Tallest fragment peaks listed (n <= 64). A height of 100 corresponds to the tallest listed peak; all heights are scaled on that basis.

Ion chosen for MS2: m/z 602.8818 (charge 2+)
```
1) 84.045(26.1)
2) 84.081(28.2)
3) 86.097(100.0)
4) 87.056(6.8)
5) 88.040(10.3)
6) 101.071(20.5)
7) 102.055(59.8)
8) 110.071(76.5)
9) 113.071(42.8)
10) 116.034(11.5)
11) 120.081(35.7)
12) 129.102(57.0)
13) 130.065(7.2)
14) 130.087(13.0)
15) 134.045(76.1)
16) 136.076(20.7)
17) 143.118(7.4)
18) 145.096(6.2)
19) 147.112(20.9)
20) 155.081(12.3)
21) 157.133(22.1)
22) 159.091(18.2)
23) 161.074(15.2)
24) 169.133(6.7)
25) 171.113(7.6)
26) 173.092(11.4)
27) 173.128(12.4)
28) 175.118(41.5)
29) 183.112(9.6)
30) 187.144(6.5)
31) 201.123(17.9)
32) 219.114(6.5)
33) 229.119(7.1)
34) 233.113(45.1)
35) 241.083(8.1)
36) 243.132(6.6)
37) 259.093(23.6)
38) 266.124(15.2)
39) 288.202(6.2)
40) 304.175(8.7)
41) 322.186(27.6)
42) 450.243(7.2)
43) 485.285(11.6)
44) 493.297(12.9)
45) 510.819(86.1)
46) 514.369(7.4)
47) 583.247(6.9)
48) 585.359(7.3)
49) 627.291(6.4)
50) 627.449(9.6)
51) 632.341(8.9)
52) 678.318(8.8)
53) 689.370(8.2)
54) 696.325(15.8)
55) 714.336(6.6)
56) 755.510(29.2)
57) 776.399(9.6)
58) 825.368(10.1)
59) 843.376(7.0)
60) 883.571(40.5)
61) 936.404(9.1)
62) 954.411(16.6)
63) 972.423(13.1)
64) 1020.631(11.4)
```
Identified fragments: imm Q-NH3 = 84.045, imm L/I = 86.097, imm Q = 101.071, imm H = 110.071, a2 = 157.133, y1 = 175.118, y2 = 288.202, b3-H2O = 304.175, b3 = 322.186, b4 = 450.243, y8(2+) = 510.819, y4 = 514.369, y5 = 627.449, y6 = 755.510, y7 = 883.571, y8 = 1020.631
Rank 1: AIHQQILLLR
Match confidence: confident, 99%
Formula: C55H97N17O13
Theoretical neutral mass: 1203.7452 Da
Explained intensity: 40%
Bond coverage: 7 of 9
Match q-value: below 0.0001
From protein: TBC1 domain family member 4 (TBC1D4, O60343)
Location: 846-855
Species: Homo sapiens
Measured neutral mass: 1203.749 Da
Order not shown by the fragments: A1-I2

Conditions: Organism of origin: Homo sapiens. Experimental condition: strain: HEK293; material: cell lysate; extract: GFP-Trap affinity pull-down. Peptides were generated by digestion with trypsin. Spectra were acquired by HCD fragmentation; the instrument was Q Exactive HF-X.